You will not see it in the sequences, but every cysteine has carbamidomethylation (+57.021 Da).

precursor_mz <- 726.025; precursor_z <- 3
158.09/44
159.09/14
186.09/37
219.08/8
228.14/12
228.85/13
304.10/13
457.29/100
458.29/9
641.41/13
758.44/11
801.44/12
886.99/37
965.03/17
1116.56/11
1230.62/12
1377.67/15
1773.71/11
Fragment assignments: y4 at 457.29; y6 at 641.41; y7 at 801.44; y9 at 1116.56; y10 at 1230.62; y11 at 1377.67; b2 at 186.09; a2 at 158.09; int. LN at 228.14; immonium W at 159.09
Top candidate: NADGTLNLFNWECAIPGRK
Match confidence: 90%
Close rivals: none
Share of listed intensity explained: 69%; Backbone bonds with an ion: 7 of 18; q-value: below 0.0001; Precursor neutral mass: 2175.053 Da; Residues whose order the peaks leave open: N1-A2, D3-L8, W11-E12, A14-I15, P16-K19

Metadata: Taxon: Caenorhabditis elegans. The study asks how C. elegans encodes a learned salt concentration, and seeks neuronal targets of the kinase PKC-1. Neuron-specific proteins were biotinylated by pan-neuronal TurboID and enriched with streptavidin. Total and phosphopeptide profiles were then compared between pkc-1 loss-of-function mutants and worms expressing gain-of-function pkc-1 pan-neuronally, in triplicate. Young adult worms sonicated in PTS buffer; biotinylated proteins enriched on streptavidin agarose; reduced, alkylated, trypsin digested, detergent removed, C18 desalted. Sample conditions: material: whole animals, neuronal proteins labelled by TurboID; genotype: pan-neuronal pkc-1(A160E) gain of function; pan-neuronal TurboID; time: young adult; extract: streptavidin-enriched proteins, total peptides. Proteolysis: trypsin. For these measurements the instrument was Q Exactive HF and fragmentation was done by HCD.